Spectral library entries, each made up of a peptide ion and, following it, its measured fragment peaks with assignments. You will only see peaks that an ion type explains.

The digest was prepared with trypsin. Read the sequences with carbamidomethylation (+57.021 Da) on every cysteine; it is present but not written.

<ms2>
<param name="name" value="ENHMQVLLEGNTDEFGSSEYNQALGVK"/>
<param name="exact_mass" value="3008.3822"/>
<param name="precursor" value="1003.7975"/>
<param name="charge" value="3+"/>
<mz>303.203 381.151 416.288 455.287 640.244 729.425 739.321 852.406 892.494 965.477 1021.547 1108.577 1195.584 1252.632 1399.679</mz>
<ab>62 17 18 20 18 31 34 29 32 29 23 62 30 100 20</ab>
<assignment>"y3" "b3" "y4" "VLLE internal" "b5" "y7" "b6" "b7" "y8" "b8" "y9" "y10" "y11" "y12" "y13"</assignment>
</ms2>
Confidence in the match: almost certain, 99%

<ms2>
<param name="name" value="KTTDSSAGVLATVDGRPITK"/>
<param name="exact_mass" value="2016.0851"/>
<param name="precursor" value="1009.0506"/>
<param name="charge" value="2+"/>
<mz>212.140 230.150 428.216 446.225 458.297 533.256 620.283 671.421 691.326 748.347 786.440 819.423 847.415 885.512 960.500 986.563 1031.540 1057.604 1153.656 1170.680 1269.740 1326.766 1327.767 1346.670 1397.813 1484.834 1559.826 1571.863 1572.879</mz>
<ab>3 4 3 33 20 7 5 100 19 4 22 5 30 13 7 34 12 47 5 58 7 29 36 24 19 7 6 20 23</ab>
<assignment>"b2-18" "b2" "b4-18" "b4" "y4" "b5" "b6" "y6" "b7" "b8" "y7" "a9" "b9" "y8" "b10" "y9" "b11" "y10" "y11-17" "y11" "y12" "y13" "y13 isotope" "b14" "y14" "y15" "b16" "y16" "y16 isotope"</assignment>
</ms2>
Confidence in the match: almost certain, 99%